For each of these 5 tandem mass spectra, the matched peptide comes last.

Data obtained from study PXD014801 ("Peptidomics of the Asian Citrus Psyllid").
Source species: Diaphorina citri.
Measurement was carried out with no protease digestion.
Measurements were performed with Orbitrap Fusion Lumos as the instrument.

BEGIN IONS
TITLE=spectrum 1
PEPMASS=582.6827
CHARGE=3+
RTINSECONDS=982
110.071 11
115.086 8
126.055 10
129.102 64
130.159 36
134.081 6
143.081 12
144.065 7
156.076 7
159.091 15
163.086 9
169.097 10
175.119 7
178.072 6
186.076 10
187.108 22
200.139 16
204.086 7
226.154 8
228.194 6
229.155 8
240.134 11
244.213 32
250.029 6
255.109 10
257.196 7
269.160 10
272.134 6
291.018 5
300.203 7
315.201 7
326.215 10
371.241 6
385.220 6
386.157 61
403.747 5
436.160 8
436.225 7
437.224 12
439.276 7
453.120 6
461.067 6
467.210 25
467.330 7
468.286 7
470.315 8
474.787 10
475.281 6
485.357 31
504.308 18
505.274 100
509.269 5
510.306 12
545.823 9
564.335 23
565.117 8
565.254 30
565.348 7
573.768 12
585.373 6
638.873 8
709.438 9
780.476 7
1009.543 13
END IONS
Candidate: AAAAKKPAAPAAAAAKKPAA (0.85)
Measured neutral mass: 1745.026 Da
Residues the ladder does not order: A3-A8, P10-A11, A15-A20
Ion assignments: 510.306 = b12++, 143.081 = b2, 240.134 = y3-H2O, 474.787 = b11++, 709.438 = b8, 545.823 = b13++, 115.086 = a2, 780.476 = b9, 475.281 = y11-NH3++, 585.373 = y6

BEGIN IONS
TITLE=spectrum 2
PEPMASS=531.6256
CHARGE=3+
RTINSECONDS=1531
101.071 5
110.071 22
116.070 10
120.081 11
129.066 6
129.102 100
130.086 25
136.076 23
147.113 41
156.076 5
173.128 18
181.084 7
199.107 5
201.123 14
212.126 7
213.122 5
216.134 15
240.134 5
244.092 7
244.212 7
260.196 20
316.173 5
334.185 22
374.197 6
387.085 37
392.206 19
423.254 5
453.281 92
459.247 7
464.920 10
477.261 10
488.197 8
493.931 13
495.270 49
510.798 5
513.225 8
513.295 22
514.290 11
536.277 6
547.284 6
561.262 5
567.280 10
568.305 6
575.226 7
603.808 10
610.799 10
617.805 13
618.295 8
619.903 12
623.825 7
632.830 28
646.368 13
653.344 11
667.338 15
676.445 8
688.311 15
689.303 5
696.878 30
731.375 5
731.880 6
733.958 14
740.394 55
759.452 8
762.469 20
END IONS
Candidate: LSKEDDVRQYVIK (0.99)
Measured neutral mass: 1591.855 Da
Residues the ladder does not order: V7-Q9
Ion assignments: 129.102 = y1-H2O, 453.281 = y7++, 740.394 = y12++, 147.113 = y1, 696.878 = y11++, 632.830 = y10++, 130.086 = y1-NH3, 136.076 = imm Y, 260.196 = y2, 173.128 = a2, 216.134 = SK internal, 667.338 = b11++, 688.311 = b6, 201.123 = b2, 493.931 = y12+++, 617.805 = b10++, 464.920 = y11+++, 488.197 = KEDD internal, 623.825 = y10-H2O++, 536.277 = b9++, 568.305 = y9++, 731.880 = y12-NH3++, 510.798 = y8++, 101.071 = imm Q

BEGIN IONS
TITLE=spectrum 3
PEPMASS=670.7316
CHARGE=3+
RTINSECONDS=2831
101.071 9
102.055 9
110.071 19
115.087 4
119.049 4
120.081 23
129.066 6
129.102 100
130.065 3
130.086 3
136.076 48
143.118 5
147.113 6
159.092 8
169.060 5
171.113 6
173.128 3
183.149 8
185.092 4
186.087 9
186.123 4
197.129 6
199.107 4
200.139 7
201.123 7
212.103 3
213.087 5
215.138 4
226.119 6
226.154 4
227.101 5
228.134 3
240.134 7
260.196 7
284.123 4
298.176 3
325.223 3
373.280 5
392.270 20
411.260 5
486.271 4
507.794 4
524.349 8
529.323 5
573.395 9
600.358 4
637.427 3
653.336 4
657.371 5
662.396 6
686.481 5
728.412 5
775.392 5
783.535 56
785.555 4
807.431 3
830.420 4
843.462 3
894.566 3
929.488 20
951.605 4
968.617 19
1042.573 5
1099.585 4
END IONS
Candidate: AKVMVAGASGGIGQPLSLLLK (0.99)
Measured neutral mass: 2009.173 Da
Residues the ladder does not order: A1-K2, V3-V5, S9-G11, S17-L18
Ion assignments: 129.102 = y1-H2O, 783.535 = y7, 392.270 = y7++, 929.488 = b11, 968.617 = y9, 101.071 = imm Q, 573.395 = y5, 200.139 = b2, 260.196 = y2, 147.113 = y1, 411.260 = PLSL internal, 657.371 = b7, 686.481 = y6, 728.412 = b8, 373.280 = y3, 529.323 = b5, 1042.573 = b12, 600.358 = b6, 1099.585 = b13, 130.086 = y1-NH3, 894.566 = y8-NH3, 637.427 = PLSLLL internal, 298.176 = PLS internal, 228.134 = VAG internal

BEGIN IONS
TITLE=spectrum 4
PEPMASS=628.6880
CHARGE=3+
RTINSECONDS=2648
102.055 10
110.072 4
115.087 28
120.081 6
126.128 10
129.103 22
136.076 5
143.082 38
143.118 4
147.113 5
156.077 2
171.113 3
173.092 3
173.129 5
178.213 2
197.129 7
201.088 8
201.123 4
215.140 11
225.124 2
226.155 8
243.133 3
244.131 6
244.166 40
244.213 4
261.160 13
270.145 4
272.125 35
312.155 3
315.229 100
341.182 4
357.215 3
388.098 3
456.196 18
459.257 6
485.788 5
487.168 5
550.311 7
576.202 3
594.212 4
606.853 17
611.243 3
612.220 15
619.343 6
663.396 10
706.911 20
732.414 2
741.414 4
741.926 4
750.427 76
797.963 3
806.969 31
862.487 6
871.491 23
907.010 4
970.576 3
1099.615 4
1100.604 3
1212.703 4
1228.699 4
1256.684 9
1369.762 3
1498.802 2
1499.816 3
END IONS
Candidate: AAEISSILEERILGSAPK (0.99)
Measured neutral mass: 1883.042 Da
Residues the ladder does not order: E10-L13, G14-A16
Ion assignments: 750.427 = y14++, 244.166 = y2, 143.082 = b2, 272.125 = b3, 806.969 = y15++, 115.087 = a2, 871.491 = y16++, 129.103 = y1-H2O, 706.911 = y13++, 606.853 = y11++, 215.140 = EI-CO internal, 663.396 = y12++, 102.055 = imm E, 201.088 = AE internal, 226.155 = y2-H2O, 550.311 = y10++, 459.257 = y5, 862.487 = y16-H2O++, 244.131 = a3, 147.113 = y1, 485.788 = y9++, 173.129 = IS-CO internal, 201.123 = IS internal, 1099.615 = y10, 1212.703 = y11, 907.010 = y17++, 143.118 = LG-CO internal, 243.133 = EI internal, 970.576 = y9, 797.963 = y15-H2O++, 173.092 = AE-CO internal, 171.113 = LG internal, 225.124 = EI-H2O internal

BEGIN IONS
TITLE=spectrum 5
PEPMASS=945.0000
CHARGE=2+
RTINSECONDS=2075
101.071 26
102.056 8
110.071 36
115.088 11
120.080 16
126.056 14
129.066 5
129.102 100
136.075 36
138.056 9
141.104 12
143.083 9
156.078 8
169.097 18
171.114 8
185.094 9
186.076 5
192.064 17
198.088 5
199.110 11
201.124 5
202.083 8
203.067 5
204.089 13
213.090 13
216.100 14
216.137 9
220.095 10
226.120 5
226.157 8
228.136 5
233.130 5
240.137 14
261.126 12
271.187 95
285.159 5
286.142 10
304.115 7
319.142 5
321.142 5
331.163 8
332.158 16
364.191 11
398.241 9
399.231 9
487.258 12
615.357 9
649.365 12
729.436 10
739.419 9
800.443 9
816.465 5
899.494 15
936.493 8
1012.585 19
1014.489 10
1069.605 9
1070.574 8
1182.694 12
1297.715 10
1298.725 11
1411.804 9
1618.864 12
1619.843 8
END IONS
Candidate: KSDGVKGQVIGIDLGTTNS (0.99)
Measured neutral mass: 1887.985 Da
Residues the ladder does not order: K1-S2, G4-V5, G7-Q8, L14-T16, N18-S19
Ion assignments: 101.071 = imm Q, 1012.585 = b10, 899.494 = b9, 487.258 = b5, 1182.694 = b12, 649.365 = b13++, 1298.725 = b13 13C, 199.110 = b2-NH3, 1297.715 = b13, 220.095 = y2, 615.357 = b6, 800.443 = b8, 1069.605 = b11, 216.137 = b2, 202.083 = y2-H2O, 331.163 = b3, 936.493 = p-NH3++, 304.115 = y3-NH3, 321.142 = y3, 203.067 = y2-NH3